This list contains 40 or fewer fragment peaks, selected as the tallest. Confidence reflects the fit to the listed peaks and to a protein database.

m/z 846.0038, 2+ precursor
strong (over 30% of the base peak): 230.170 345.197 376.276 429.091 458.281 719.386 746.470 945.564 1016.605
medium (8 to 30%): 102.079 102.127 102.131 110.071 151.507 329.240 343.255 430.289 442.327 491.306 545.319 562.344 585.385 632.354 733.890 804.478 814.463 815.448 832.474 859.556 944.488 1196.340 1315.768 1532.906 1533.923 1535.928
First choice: [TMT6plex]-DISSSLIALADK[TMT6plex] (prob. 99%)
Modifications: a TMT 6/10/11-plex tag on the N-terminus and a TMT 6/10/11-plex tag on K12
Chemical formula: C69[13C]8H133N15[15N]2O24
Precursor mass error: +0.7 ppm
Share of listed intensity explained: 59%
Bond coverage: 11 of 11
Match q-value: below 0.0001
Protein: Metastasis-associated protein MTA1 (Mta1, Q62599)
Residues: 50-61
Precursor neutral mass: 1689.993 Da
Stretches of unproven order: none
Fragment annotation:
376.276  y1 +K[TMT6plex]
491.306  y2 +D
562.344  y3 +A
746.470  y5 +AL
859.556  y6 +I
345.197  b1 +[TMT6plex]-D
458.281  b2 +I
545.319  b3 +S
632.354  b4 +S
719.386  b5 +S
832.474  b6 +L
945.564  b7 +I
1016.605  b8 +A
1315.768  b11 +LAD
814.463  b6-H2O
430.289  a2
804.478  a6

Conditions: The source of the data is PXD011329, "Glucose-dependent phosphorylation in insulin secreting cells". Biological source: Rattus norvegicus. Enzymatic digestion was performed using trypsin. Measured on LTQ Orbitrap Elite.